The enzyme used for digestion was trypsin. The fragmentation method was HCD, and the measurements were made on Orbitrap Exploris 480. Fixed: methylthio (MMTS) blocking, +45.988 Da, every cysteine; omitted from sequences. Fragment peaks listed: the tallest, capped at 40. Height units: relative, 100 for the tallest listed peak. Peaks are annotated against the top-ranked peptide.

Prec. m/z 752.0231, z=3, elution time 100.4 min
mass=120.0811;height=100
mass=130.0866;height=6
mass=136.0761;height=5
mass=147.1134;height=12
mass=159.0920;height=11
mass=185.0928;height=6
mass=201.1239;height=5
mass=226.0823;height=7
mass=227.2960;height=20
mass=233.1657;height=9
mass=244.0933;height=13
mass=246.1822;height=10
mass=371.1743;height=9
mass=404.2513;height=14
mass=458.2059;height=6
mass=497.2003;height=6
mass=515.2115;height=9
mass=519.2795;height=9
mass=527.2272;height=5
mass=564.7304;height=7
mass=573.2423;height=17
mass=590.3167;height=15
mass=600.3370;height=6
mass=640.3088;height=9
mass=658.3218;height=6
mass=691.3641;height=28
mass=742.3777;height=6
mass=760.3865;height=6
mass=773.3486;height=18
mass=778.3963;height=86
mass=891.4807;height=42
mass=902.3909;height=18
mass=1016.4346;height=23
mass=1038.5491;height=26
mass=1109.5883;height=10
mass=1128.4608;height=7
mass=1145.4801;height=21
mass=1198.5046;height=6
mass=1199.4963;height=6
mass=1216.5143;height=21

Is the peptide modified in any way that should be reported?
No modification to report.

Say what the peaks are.
mz,ion
147.1134,y1
246.1822,y2
404.2513,y4
519.2795,y5
590.3167,y6
691.3641,y7
778.3963,y8
891.4807,y9
1038.5491,y10
1109.5883,y11
185.0928,b2
371.1743,b3
458.2059,b4
658.3218,b6
773.3486,b7
902.3909,b8
1016.4346,b9
1145.4801,b10
1216.5143,b11
130.0866,y1-NH3
760.3865,y8-H2O
527.2272,b5-H2O
640.3088,b6-H2O
1128.4608,b10-NH3
1198.5046,b11-H2O
1199.4963,b11-NH3
201.1239,internal SL
226.0823,internal EN-H2O
244.0933,internal EN
120.0811,imm. F
159.0920,imm. W

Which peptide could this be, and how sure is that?
SPWSSLDENEAFLSTADSAVK (confident, 98%)

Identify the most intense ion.
m/z 120.0811 = imm. F; the immonium ion of phenylalanine.

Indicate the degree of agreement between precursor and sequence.
By calculation the m/z is 752.0219, which means an error of +1.7 ppm.